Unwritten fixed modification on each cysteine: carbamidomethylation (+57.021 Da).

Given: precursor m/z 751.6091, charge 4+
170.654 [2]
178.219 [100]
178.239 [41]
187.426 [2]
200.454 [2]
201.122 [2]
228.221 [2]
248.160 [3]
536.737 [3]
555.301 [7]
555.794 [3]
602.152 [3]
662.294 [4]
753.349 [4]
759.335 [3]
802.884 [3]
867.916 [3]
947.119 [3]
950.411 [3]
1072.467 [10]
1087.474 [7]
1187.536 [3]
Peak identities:
248.16,y2 +TK
950.41,y9
1087.47,y10 +H
753.35,y14²⁺
802.88,y15²⁺ +V
662.29,b6
759.34,b7 +P
1072.47,b10 +PSE
536.74,b10²⁺
201.12,y4-NH3²⁺
Top hit: GFRDEGPPSEVVEVATFVHACEGDAVTK
Posterior probability: 0.90
PTMs: only the fixed ones | Error: -0.2 ppm | Backbone bonds with an ion: 8 of 27 | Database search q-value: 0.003 | Observed mass: 3002.407 Da | Cleavage: one end was not made by the enzyme

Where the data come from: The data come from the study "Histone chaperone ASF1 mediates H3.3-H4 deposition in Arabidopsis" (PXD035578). The sample was prepared from Arabidopsis thaliana. Sample details: strain: Col-0; method: IP-MS, 140 min gradient, Orbitrap. Proteolytic enzyme: trypsin. Ions fragmented via HCD.